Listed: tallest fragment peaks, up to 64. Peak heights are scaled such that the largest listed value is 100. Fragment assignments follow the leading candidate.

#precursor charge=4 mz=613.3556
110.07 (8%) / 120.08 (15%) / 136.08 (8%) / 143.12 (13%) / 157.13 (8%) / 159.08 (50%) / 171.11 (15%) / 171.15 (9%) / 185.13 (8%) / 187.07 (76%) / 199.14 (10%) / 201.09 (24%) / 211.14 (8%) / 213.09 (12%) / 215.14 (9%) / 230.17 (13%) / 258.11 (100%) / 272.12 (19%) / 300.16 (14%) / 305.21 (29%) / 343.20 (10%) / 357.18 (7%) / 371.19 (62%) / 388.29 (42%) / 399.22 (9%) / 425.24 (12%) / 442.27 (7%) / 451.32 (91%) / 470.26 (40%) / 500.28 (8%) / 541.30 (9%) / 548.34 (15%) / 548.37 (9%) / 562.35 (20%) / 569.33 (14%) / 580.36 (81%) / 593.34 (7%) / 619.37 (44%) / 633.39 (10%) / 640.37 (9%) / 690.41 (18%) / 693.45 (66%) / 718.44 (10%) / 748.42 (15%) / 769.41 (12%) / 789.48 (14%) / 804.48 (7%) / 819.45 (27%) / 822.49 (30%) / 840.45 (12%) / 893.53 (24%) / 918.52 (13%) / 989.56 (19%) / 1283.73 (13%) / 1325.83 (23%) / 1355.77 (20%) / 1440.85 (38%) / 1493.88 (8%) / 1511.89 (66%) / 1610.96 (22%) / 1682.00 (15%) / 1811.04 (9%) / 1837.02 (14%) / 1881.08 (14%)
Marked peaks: 451.32 = y1 +K(+304.21), 580.36 = y2 +E, 693.45 = y3 +L, 822.49 = y4 +E, 893.53 = y5 +A, 1325.83 = y6 +K(+304.21), 1440.85 = y7 +D, 1511.89 = y8 +A, 1610.96 = y9 +V, 1682.00 = y10 +A, 1811.04 = y11 +E, 187.07 = b2 +DA, 258.11 = b3 +A, 371.19 = b4 +L, 470.26 = b5 +V, 569.33 = b6 +V, 640.37 = b7 +A, 769.41 = b8 +E, 840.45 = b9 +A, 562.35 = y2-18, 804.48 = y4-18, 1493.88 = y8-18, 159.08 = a2, 343.20 = a4, 442.27 = a5, 143.12 = int. VA-28, 157.13 = int. AL-28, 171.11 = int. VA, 171.15 = int. VV-28, 185.13 = int. AL, 199.14 = int. VV, 201.09 = int. AE, 272.12 = int. AEA, 300.16 = int. VAE, 357.18 = int. AVAD, 399.22 = int. VVAE, 548.34 = int. DK(+304.21), 619.37 = int. ADK(+304.21), 633.39 = int. K(+304.21)AE, 690.41 = int. ADK(+304.21)A, 718.44 = int. VADK(+304.21), 748.42 = int. DK(+304.21)AE, 305.21 = cleaved tag
Matches: {"DAALVVAEAVADK(+304.21)AELEK(+304.21)": "99%"}
Modified residues: a TMTpro tag on K13 and a TMTpro tag on K18
Elemental formula: C96[13C]14H186N22[15N]4O35
Precursor error: +0.3 ppm
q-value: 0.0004
Order not fixed by the main ion series: D1-A2

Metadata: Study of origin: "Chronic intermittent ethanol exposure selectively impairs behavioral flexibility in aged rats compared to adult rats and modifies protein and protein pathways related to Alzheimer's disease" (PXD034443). Taxon: Rattus norvegicus. The sample: material: hippocampus; time: young adult (8 weeks old at start); tmt mix: ethanol gavage and water gavage rats; fraction: 17. Proteolysis: trypsin. MS used: Q Exactive HF.